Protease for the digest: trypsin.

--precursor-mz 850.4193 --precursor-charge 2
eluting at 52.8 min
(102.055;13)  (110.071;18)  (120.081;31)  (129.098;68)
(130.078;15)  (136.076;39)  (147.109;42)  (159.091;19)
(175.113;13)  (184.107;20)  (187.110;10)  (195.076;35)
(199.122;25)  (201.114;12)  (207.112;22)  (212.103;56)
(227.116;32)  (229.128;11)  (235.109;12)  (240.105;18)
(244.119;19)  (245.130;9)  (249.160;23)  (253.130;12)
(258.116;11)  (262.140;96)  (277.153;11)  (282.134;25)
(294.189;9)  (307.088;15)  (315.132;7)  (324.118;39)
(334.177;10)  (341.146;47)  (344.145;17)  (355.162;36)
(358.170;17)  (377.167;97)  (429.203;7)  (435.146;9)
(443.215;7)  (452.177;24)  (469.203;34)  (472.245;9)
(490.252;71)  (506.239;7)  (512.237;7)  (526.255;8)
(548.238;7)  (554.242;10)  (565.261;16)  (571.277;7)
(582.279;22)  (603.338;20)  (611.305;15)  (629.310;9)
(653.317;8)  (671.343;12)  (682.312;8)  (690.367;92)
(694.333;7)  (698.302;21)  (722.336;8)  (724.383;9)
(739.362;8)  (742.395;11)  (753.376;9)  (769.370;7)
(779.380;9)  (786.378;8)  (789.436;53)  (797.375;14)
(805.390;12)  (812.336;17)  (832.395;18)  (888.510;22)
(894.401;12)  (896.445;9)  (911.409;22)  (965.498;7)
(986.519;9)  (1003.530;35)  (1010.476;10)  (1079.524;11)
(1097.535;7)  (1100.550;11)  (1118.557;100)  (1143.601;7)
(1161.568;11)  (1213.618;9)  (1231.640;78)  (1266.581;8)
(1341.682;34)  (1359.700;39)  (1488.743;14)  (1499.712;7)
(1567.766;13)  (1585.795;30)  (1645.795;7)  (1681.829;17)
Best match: NPEQLDDVVSILN[Deamidated]DK 99%
Modified residues: deamidation on N13
Molecular formula: C72H118N18O29
Mass error: -4.2 ppm
Explained intensity: 57%
Backbone bonds with an ion: 13 of 14
Precursor neutral mass: 1698.824 Da
Order not shown by the fragments: D14-K15
Matched peaks: 102.055 = Imm-E, 184.107 = a2, 195.076 = b2-NH3, 212.103 = b2, 262.140 = y2, 324.118 = b3-NH3, 341.146 = b3, 344.145 = internal LDD, 355.162 = internal PEQ, 377.167 = y3, 443.215 = internal LDDV, 452.177 = b4-NH3, 469.203 = b4, 472.245 = y4-H2O, 490.252 = y4, 565.261 = b5-NH3, 603.338 = y5, 671.343 = y12-H2O++, 690.367 = y6, 698.302 = internal PEQLDD, 789.436 = y7, 812.336 = b7, 888.510 = y8, 911.409 = b8, 1003.530 = y9, 1010.476 = b9, 1100.550 = y10-H2O, 1118.557 = y10, 1231.640 = y11, 1341.682 = y12-H2O, 1359.700 = y12, 1488.743 = y13, 1585.795 = y14